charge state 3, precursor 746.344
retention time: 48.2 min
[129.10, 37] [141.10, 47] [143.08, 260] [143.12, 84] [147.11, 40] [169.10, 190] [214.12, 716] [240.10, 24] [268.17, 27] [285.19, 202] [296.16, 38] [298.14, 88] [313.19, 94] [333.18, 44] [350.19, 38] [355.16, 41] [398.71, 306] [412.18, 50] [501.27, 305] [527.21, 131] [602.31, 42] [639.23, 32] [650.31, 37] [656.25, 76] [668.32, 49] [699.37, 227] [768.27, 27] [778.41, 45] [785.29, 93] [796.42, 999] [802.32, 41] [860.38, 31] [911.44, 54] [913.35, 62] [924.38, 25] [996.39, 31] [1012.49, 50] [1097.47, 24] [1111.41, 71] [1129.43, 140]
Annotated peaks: 129.10 y1-H2O, 141.10 internal-PA-CO, 143.08 b2, 147.11 y1, 169.10 internal-PA, 214.12 b3, 268.17 internal-AVP, 285.19 a4, 296.16 internal-PPT, 298.14 internal-PAE, 313.19 b4, 333.18 y3, 350.19 y7++, 355.16 internal-PAGE, 398.71 y8++, 412.18 internal-PAEN, 501.27 y5, 527.21 internal-PAEND, 602.31 y6, 656.25 internal-PAENDE, 699.37 y7, 778.41 y8-H2O, 796.42 y8, 911.44 y9, 1012.49 y10, 1097.47 b11
Best hit: AAAVPAENDEEQTDPPTPAGEK (prob. 99%)
Formula: C93H145N25O39
Matched intensity: 85%
Backbone bonds with an ion: 12 of 21
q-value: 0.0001
Protein's organism: Marchantia polymorpha

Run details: Material from Marchantia polymorpha was analysed. Digest: trypsin. The instrument was Orbitrap Exploris 480, and the fragmentation method was HCD.